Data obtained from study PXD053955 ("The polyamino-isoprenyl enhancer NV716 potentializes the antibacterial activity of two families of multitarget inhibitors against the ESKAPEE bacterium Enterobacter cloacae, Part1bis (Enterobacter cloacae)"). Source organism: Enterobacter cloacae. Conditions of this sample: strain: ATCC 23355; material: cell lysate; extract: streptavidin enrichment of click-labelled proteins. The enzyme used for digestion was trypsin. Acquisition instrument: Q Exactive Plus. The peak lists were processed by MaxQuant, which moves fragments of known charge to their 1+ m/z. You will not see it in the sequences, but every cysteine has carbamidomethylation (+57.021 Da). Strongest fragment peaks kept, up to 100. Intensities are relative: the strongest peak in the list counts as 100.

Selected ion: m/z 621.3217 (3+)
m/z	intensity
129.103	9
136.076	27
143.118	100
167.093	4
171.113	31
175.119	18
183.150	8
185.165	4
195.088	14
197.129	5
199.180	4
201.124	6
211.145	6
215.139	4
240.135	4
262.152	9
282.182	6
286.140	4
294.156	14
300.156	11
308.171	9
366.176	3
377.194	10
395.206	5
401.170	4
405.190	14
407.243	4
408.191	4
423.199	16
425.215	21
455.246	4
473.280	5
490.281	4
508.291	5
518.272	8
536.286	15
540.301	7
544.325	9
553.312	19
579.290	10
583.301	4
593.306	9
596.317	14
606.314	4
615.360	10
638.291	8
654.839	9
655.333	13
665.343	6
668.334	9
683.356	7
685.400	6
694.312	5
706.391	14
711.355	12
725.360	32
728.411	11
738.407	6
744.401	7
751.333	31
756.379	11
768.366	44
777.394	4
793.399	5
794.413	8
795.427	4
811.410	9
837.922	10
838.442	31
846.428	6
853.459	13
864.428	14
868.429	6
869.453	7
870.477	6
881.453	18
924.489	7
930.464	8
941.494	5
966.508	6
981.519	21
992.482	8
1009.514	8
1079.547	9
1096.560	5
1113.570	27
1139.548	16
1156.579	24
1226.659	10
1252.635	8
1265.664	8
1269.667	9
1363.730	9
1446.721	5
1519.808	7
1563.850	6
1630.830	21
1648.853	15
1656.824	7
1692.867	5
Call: unidentified